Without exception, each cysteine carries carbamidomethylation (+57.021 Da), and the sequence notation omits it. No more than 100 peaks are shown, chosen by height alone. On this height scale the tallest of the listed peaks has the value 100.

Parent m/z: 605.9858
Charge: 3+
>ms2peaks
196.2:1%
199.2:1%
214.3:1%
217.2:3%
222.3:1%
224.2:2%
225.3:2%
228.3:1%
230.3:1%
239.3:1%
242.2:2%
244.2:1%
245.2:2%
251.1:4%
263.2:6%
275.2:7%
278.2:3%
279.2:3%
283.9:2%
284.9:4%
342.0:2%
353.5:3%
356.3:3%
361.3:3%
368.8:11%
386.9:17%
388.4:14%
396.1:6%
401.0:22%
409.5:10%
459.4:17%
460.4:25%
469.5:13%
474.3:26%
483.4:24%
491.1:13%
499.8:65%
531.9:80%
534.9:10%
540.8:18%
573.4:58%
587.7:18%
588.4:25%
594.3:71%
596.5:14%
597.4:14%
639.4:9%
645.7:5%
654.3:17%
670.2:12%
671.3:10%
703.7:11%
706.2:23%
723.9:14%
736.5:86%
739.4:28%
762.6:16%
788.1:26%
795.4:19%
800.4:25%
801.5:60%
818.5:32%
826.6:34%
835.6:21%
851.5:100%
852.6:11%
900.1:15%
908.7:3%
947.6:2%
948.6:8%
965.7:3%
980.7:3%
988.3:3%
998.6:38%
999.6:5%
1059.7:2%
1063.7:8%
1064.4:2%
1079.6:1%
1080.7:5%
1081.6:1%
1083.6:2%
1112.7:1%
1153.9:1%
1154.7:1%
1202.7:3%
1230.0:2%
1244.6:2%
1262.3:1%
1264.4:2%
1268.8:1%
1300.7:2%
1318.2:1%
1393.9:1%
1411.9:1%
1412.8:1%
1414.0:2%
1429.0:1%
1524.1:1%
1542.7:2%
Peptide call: QLKPFGFFDYNALQK
Est. probability: 99%
Mods: none | Theoretical neutral mass: 1814.9356 Da | Mass error: +0.0 ppm | Bond coverage: 10 of 14 | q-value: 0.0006 | Protein: Capsular polysaccharide synthesis enzyme CapG (capG, A0A0H3K5M7) | Residues: 259-273 | Organism: Staphylococcus aureus | Order taken from the database: Q1-L2, P4-F5, G6-F7, Q14-K15
Peaks accounted for: y7 (851.5) | y6 (736.5) | b9-H2O++ (531.9) | y8++ (499.8) | y5 (573.4) | y8 (998.6) | b14-H2O++ (826.6) | b7 (818.5) | y13++ (788.1) | b8-H2O++ (474.3) | b8++ (483.4) | b12-H2O++ (706.2) | b7-H2O++ (401.0) | b14++ or y14-H2O++ (835.6) | b9++ (540.8) | b6-NH3 (654.3) | y4 (459.4) | b13-H2O++ (762.6) | y3 (388.4) | b5-NH3 (597.4) | y12++ (723.9) | y7 isotope (852.6) | y6++ (368.8) | b8-NH3 (948.6) | y2 (275.2) | b9 (1080.7) | y8 isotope (999.6) | b8 (965.7) | y10 (1202.7) | y8-H2O (980.7) | b8-H2O (947.6) | b2 (242.2) | b9 isotope (1081.6)

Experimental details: The sample was prepared from Staphylococcus aureus subsp. aureus str. Newman. Conditions of this sample: strain: Newman; material: cells; medium: chemically defined medium without methionine; treatment: methionine addition after methionine deprivation; dose: 10 mM methionine. Proteins were subjected to digestion with trypsin. Fragments were measured at unit resolution, so match them within 0.5 m/z.